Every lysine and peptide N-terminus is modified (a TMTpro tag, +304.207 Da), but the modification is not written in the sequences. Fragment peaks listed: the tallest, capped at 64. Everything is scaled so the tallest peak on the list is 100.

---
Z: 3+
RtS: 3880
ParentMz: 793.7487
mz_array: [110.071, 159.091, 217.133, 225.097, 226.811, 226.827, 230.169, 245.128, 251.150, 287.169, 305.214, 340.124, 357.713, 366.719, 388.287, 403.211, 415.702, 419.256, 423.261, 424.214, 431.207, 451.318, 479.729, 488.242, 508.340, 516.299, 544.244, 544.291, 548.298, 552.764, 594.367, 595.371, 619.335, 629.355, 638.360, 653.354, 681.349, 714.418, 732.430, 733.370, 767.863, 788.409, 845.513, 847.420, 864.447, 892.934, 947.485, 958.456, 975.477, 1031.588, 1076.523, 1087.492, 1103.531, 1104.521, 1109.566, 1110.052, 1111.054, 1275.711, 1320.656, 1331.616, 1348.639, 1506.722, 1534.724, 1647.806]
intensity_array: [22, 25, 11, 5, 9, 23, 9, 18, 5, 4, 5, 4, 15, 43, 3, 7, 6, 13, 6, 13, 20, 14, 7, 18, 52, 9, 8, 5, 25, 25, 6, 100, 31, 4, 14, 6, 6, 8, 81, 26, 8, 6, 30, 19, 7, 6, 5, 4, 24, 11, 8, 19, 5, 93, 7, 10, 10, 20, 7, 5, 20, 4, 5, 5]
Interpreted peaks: 110.071 (immonium H) | 159.091 (immonium W) | 217.133 (int. PF-CO) | 225.097 (int. HS) | 245.128 (int. PF) | 251.150 (int. LH) | 305.214 (cleaved tag) | 357.713 (y4-H2O++) | 366.719 (y4++) | 419.256 (b1+) | 423.261 (y5++) | 431.207 (int. PFW) | 451.318 (y1+) | 508.340 (y2+) | 516.299 (y6++) | 544.291 (int. PFWL) | 548.298 (b2+) | 595.371 (y3+) | 619.335 (b3+) | 629.355 (y8-H2O++) | 638.360 (y8++) | 681.349 (int. PFWLH) | 714.418 (y4-H2O+) | 732.430 (y4+) | 845.513 (y5+) | 847.420 (b5+) | 892.934 (b12++) | 947.485 (a6+) | 958.456 (b6-NH3+) | 975.477 (b6+) | 1031.588 (y6+) | 1076.523 (a7+) | 1087.492 (b7-NH3+) | 1104.521 (b7+) | 1275.711 (y8+) | 1331.616 (b9-NH3+) | 1348.639 (b9+) | 1506.722 (a10+) | 1534.724 (b10+) | 1647.806 (b11+)
Proposed peptide: NEANNQEPFWLHSGK [near certain, 99%]
Formula: C94[13C]14H161N25[15N]4O31; Calculated mass: 2378.2264 Da; Mass error: -0.9 ppm; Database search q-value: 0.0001; Observed mass: 2378.224 Da

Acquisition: Enzyme used for proteolysis: trypsin. Spectra from Orbitrap Fusion Lumos.